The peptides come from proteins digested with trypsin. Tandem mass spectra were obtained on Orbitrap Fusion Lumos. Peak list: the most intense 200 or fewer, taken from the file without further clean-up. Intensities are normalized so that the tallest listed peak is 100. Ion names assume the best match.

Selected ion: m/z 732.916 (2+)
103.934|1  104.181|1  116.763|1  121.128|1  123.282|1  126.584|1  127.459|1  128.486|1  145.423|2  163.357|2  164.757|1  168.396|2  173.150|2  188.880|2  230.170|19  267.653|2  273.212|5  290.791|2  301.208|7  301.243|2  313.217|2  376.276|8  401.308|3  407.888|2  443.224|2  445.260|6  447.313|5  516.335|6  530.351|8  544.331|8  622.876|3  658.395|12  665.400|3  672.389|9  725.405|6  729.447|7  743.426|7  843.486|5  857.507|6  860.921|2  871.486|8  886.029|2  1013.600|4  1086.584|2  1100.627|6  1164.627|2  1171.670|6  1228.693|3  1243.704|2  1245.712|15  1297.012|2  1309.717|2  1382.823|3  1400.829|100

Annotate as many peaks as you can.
[(230.170, "cleaved tag"), (273.212, "a_1"), (301.208, "b_1"), (376.276, "y_1"), (445.260, "b_3"), (447.313, "y_2"), (516.335, "a_4"), (530.351, "y_3-CH4SO"), (544.331, "b_4"), (672.389, "b_5"), (729.447, "y_5-CH4SO"), (743.426, "b_6"), (843.486, "a_7"), (857.507, "y_6-CH4SO"), (871.486, "b_7"), (1013.600, "y_8-CH4SO"), (1100.627, "y_9-CH4SO"), (1164.627, "y_9")]

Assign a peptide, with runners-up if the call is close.
(+229.16)-ASGVQAQM(+15.99)AK(+229.16) - 0.99

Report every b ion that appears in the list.
b1, b3, b4, b5, b6 and b7.

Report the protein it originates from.
RNA binding motif single stranded interacting protein 1 (RBMS1, A0A8P0SEU6), residues 287 to 296; number of other genes with the same peptide: 1.

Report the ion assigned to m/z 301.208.
The peak at m/z 301.208 is b_1: the first residue (A), charge 1+.